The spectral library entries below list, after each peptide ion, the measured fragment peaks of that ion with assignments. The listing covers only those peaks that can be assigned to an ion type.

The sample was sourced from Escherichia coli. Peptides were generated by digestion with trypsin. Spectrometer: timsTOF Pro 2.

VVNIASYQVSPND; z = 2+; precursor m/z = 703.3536
313.185 43 b3
328.112 19 y3-NH3
345.142 100 y3
398.241 25 internal VNIA
426.266 28 b4
432.166 62 y4
531.244 30 y5
567.320 32 b6-NH3
659.304 35 y6
729.390 25 b7-H2O
875.461 26 b8
1061.555 90 b10
Confidence: 99%

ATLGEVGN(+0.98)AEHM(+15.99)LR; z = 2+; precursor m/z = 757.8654
444.245 26 a5
472.242 56 b5
571.312 10 b6
572.298 7 y4
586.768 9 y10^2+
587.271 12 y10^2+ M+1
615.281 20 y11^2+
637.340 14 y5-CH4SO
671.819 18 y12^2+
701.347 12 y5
708.382 44 y6-CH4SO
748.862 12 precursor-H2O^2+
823.407 24 y7-CH4SO
880.429 39 y8-CH4SO
887.409 25 y7
944.426 100 y8
979.498 10 y9-CH4SO
1043.496 29 y9
1165.559 8 y11-CH4SO
1211.558 6 y11-H2O
1229.549 9 y11
1342.637 9 y12
1514.723 60 precursor
Confidence: 90%

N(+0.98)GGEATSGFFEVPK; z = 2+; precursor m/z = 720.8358
244.166 21 y2
343.235 18 y3
430.158 30 b5
531.204 30 b6
600.225 100 b7-H2O
619.348 92 y5
712.323 24 precursor-NH3^2+
804.323 24 b9-H2O
823.445 29 y7
910.466 97 y8
1011.514 30 y9
1064.540 33 y10-H2O
1082.540 17 y10
1180.495 26 b12-NH3
1197.496 44 b12
Confidence: 95%